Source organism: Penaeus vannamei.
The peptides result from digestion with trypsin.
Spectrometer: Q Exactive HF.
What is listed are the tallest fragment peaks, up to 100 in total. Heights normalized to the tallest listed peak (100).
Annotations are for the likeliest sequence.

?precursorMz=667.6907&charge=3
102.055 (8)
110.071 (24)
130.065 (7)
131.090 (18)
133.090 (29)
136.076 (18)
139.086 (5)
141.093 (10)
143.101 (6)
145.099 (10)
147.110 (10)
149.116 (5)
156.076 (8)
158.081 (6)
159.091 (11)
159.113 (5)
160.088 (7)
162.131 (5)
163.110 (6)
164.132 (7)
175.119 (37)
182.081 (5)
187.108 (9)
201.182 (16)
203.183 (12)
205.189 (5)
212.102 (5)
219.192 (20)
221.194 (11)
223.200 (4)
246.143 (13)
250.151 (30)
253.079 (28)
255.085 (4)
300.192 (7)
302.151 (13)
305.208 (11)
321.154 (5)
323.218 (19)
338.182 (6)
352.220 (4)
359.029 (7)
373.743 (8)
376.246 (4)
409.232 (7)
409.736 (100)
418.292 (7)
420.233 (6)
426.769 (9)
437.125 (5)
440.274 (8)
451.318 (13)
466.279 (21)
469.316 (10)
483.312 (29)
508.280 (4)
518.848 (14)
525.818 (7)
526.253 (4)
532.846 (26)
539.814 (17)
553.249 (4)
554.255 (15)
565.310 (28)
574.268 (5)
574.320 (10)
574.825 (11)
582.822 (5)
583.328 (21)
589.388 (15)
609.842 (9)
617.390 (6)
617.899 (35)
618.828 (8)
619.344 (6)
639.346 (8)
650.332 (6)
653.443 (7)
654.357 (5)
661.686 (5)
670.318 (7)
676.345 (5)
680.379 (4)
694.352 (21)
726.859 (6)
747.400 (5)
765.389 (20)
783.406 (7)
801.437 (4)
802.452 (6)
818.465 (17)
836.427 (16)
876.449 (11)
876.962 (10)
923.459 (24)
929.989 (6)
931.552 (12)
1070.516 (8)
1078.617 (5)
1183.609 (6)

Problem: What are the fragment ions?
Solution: 102.055 (imm. E) | 136.076 (imm. Y) | 175.119 (y1) | 321.154 (y2-NH3) | 338.182 (y2) | 352.220 (b3++) | 409.736 (b4++) | 466.279 (b5++) | 539.814 (b6++) | 565.310 (y5) | 574.320 (b7-H2O++) | 574.825 (b7-H2O++ M+1) | 583.328 (b7++) | 609.842 (b8-H2O++) | 661.686 (parent-H2O+++) | 676.345 (y6-H2O) | 694.352 (y6) | 747.400 (b11++) | 765.389 (y7) | 801.437 (b4-NH3) | 818.465 (b4) | 836.427 (y8) | 923.459 (y9) | 931.552 (b5) | 1070.516 (y10) | 1078.617 (b6) | 1183.609 (y11)

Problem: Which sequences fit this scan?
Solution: (itraq8)-RLEDIFSAAEGGLYR
P(correct): 99%

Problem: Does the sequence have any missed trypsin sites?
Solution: Yes, 1: after R1.